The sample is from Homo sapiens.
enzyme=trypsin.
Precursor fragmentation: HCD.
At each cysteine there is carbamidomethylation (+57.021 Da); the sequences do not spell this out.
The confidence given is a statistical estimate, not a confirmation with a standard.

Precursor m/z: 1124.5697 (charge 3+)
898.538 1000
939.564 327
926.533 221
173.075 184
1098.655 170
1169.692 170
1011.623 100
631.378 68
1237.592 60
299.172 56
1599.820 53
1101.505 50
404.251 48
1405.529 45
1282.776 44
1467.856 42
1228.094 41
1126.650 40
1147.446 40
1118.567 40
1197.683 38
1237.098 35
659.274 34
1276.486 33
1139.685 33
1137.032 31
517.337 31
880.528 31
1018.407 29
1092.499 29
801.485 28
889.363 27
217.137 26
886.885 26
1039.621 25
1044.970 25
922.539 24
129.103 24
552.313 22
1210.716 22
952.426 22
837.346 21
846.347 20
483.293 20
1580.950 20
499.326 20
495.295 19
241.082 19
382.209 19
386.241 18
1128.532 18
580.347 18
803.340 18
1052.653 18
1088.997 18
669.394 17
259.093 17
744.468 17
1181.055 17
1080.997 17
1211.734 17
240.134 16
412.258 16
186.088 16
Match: (+42.01)-MIEEDTEEEEEKASVLGQLASLPGLNLGSLK - 90%
Modifications: acetylation on the N-terminus | Elemental formula: C144H239N35O55S | Calculated mass: 3370.6701 Da | Precursor mass error: +5.1 ppm | Explained intensity: 57% | Bonds covered: 13 of 30 | Order taken from the database: I2-V15, G17-Q18, G28-K31
Explained peaks: 129.103 [y1-H2O] | 186.088 [int(GQ)] | 241.082 [int(EE-H2O)] | 259.093 [int(EE)] | 299.172 [int(LGQ)] | 382.209 [int(PGLN)] | 386.241 [y4-H2O] | 404.251 [y4] | 412.258 [int(LGQL)] | 495.295 [int(PGLNL)] | 499.326 [y5-H2O] | 517.337 [y5] | 552.313 [int(PGLNLG)] | 631.378 [y6] | 744.468 [y7] | 801.485 [y8] | 880.528 [y9-H2O] | 898.538 [y9] | 1011.623 [y10] | 1098.655 [y11] | 1118.567 [parent-H2O^3] | 1169.692 [y12] | 1237.592 [b22^2] | 1282.776 [y13] | 1467.856 [y15] | 1580.950 [y16] | 1599.820 [y30^2]